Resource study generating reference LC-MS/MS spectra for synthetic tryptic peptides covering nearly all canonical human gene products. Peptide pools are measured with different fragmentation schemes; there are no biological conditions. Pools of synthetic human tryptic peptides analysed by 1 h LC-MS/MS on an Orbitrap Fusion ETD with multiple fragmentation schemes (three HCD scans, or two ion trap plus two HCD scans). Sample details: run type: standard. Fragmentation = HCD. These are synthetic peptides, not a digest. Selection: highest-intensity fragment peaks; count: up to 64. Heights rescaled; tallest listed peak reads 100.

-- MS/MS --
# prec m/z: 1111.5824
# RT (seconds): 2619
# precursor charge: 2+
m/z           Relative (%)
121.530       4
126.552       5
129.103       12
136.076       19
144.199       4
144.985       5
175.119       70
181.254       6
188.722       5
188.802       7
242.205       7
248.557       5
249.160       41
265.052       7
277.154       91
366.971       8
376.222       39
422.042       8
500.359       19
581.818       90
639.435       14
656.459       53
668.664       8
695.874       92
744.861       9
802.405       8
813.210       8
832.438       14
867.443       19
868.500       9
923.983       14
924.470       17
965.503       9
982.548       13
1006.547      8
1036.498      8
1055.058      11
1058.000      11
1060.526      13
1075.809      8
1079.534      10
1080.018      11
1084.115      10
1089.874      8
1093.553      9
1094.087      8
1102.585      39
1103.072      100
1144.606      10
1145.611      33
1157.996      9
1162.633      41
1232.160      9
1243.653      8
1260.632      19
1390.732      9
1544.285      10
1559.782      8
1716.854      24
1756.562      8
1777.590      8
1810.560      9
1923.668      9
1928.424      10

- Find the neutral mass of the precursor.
  2221.150 Da, i.e. (m/z − 1.00728) × 2.

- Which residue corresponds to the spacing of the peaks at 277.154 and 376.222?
  The observed gap, 99.068, agrees with the residue mass of valine (V), 99.068.

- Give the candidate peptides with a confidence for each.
  LYVLGGNDLDYNNDRILVR
Posterior probability: 99%

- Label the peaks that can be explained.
  175.119 y1 | 500.359 y4 | 656.459 y5 | 1162.633 y9 | 581.818 y9++ | 1390.732 y11 | 695.874 y11++ | 867.443 y15++ | 923.983 y16++ | 1055.058 y18++ | 277.154 b2 | 376.222 b3 | 1060.526 b10 | 639.435 y5-NH3 | 868.500 y7-NH3 | 982.548 y8-NH3 | 1144.606 y9-H2O | 1145.611 y9-NH3 | 1260.632 y10-NH3 | 744.861 y12-NH3++ | 1716.854 y15-NH3 | 249.160 a2 | 1102.585 precursor-H2O++ | 1103.072 precursor-NH3++ | 136.076 Imm-Y

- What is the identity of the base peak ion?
  The peak at m/z 1103.072 is precursor-NH3++: the whole peptide after loss of ammonia.